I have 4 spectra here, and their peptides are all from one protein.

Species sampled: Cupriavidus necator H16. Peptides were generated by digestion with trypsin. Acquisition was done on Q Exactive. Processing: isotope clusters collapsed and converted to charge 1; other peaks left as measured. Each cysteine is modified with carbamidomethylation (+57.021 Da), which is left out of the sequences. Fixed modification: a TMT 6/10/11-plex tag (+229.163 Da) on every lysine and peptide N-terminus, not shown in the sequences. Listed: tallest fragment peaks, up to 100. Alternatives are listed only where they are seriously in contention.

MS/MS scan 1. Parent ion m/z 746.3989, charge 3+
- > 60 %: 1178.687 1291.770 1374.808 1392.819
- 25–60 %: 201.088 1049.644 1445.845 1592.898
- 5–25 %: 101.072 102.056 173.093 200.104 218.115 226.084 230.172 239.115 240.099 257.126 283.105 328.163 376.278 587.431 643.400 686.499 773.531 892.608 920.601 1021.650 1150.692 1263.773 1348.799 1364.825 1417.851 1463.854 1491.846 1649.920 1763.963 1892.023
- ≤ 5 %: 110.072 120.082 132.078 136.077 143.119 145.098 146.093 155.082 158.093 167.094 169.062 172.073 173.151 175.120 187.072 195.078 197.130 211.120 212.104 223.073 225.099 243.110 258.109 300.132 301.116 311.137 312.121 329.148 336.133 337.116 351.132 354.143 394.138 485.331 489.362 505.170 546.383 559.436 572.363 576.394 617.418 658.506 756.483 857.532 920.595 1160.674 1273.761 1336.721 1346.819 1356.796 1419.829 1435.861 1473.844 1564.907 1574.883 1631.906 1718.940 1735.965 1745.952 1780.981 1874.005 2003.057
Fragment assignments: 101.072 = immonium Q, 102.056 = immonium E, 120.082 = immonium F, 145.098 = internal TA-CO, 155.082 = internal TA-H2O, 169.062 = internal EG-H2O, 172.073 = internal GN, 173.093 = internal TA, 187.072 = internal EG, 200.104 = y2-H2O, 201.088 = y2-NH3, 218.115 = y2, 230.172 = whole tag, 240.099 = internal AEG-H2O, 243.110 = internal NQ, 257.126 = internal QQ, 258.109 = internal AEG, 283.105 = internal EGN-H2O, 300.132 = internal GNQ, 301.116 = internal EGN, 328.163 = y3-H2O, 329.148 = y3-NH3, 559.436 = a1, 587.431 = b1, 658.506 = a2, 686.499 = b2, 773.531 = b3, 892.608 = a4, 920.595 = b4, 1021.650 = a5, 1049.644 = b5, 1150.692 = a6, 1160.674 = b6-H2O, 1178.687 = b6, 1263.773 = a7, 1273.761 = b7-H2O, 1291.770 = b7, 1364.825 = a8, 1374.808 = b8-H2O, 1392.819 = b8, 1435.861 = a9, 1445.845 = b9-H2O, 1463.854 = b9, 1564.907 = a10, 1574.883 = b10-H2O, 1592.898 = b10, 1631.906 = b11-H2O, 1649.920 = b11, 1735.965 = a12, 1745.952 = b12-H2O, 1763.963 = b12, 1874.005 = b13-H2O, 1892.023 = b13, 2003.057 = b14-NH3
Peptide call: KVSFEELTAEGNQQQA [high, 99%]

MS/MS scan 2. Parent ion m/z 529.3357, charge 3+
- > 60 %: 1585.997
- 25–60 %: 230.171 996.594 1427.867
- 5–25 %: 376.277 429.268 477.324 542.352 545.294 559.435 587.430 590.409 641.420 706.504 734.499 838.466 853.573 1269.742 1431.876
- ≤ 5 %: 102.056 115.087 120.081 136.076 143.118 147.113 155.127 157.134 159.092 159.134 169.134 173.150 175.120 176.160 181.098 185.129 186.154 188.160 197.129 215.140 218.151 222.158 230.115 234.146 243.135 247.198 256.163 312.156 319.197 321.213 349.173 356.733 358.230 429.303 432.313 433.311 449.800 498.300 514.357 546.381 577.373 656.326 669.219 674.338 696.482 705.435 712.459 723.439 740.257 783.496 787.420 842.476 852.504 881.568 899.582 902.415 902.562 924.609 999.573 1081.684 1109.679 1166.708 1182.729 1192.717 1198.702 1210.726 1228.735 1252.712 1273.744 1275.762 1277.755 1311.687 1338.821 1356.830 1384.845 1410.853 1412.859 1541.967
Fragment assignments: 120.081 = immonium F, 230.171 = whole tag, 376.277 = y1, 477.324 = y2, 559.435 = a1, 587.430 = b1, 590.409 = y3, 705.435 = y4, 706.504 = a2, 734.499 = b2, 852.504 = y5, 853.573 = a3, 881.568 = b3, 996.594 = b4, 999.573 = y6, 1081.684 = a5, 1109.679 = b5, 1182.729 = a6, 1192.717 = b6-H2O, 1210.726 = b6, 1585.997 = precursor
Peptide call: KFFDITK [high, 99%]

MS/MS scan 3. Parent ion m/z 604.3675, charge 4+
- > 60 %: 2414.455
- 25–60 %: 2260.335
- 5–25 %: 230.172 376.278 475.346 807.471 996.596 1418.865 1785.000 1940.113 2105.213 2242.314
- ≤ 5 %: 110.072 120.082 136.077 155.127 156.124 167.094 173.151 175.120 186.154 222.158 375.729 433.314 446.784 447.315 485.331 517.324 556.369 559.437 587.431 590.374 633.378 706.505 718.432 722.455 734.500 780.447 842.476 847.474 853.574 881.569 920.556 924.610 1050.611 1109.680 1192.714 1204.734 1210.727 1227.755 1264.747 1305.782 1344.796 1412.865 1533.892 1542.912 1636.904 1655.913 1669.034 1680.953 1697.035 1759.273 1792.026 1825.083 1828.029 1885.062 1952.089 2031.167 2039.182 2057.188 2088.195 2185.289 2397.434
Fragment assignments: 120.082 = immonium F, 230.172 = whole tag, 376.278 = y1, 475.346 = y2, 559.437 = a1, 587.431 = b1, 590.374 = y3, 706.505 = a2, 718.432 = y4, 734.500 = b2, 847.474 = y5, 853.574 = a3, 881.569 = b3, 996.596 = b4, 1109.680 = b5, 1192.714 = b6-H2O, 1204.734 = y6, 1210.727 = b6, 1305.782 = y7, 1418.865 = y8, 1533.892 = y9, 1669.034 = a8, 1680.953 = y10, 1697.035 = b8, 1825.083 = b9, 1828.029 = y11, 1940.113 = b10, 2039.182 = b11, 2414.455 = precursor
Peptide call: KFFDITKEQDVK [high, 99%]

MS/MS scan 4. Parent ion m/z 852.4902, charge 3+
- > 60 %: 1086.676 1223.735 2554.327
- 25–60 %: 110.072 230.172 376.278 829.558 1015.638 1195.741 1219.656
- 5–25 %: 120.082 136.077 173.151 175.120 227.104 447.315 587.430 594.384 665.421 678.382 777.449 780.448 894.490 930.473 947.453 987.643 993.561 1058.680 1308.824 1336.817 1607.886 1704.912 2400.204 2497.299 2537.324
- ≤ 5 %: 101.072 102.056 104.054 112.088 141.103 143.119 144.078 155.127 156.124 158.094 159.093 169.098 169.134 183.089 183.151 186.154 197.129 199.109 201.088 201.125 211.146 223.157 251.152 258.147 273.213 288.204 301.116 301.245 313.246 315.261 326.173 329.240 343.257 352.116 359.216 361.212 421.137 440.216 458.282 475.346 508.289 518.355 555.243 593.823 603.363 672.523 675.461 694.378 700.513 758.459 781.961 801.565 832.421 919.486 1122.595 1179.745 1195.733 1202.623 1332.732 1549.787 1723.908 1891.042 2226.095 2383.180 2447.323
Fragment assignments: 102.056 = immonium E, 110.072 = immonium H, 120.082 = immonium F, 159.093 = immonium W, 183.151 = internal LP-CO, 199.109 = internal PE-CO, 211.146 = internal LP, 223.157 = internal HL-CO, 227.104 = internal PE, 230.172 = whole tag, 251.152 = internal HL, 301.116 = internal NDA, 326.173 = internal PEV, 376.278 = y1, 440.216 = internal PEVN, 447.315 = y2, 555.243 = internal PEVND, 587.430 = b1, 594.384 = y3, 603.363 = b6-H2O++, 665.421 = y4, 672.523 = a2, 700.513 = b2, 780.448 = y5, 781.961 = b9++, 801.565 = a3, 829.558 = b3, 894.490 = y6, 919.486 = y14-H2O++, 987.643 = a4, 993.561 = y7, 1015.638 = b4, 1058.680 = a5, 1086.676 = b5, 1122.595 = y8, 1195.741 = a6, 1202.623 = y9-NH3, 1219.656 = y9, 1223.735 = b6, 1308.824 = a7, 1332.732 = y10, 1336.817 = b7, 1891.042 = b12
Peptide call: KIEWAHLPEVNDAFAK [high, 99%]

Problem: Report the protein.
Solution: Trigger factor (tig, Q0KBK5).

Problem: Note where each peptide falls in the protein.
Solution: KFFDITK (74-80), KFFDITKEQDVK (74-85), KIEWAHLPEVNDAFAK (251-266), KVSFEELTAEGNQQQA (436-451).

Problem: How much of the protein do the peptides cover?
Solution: 44 of 451 residues (10%).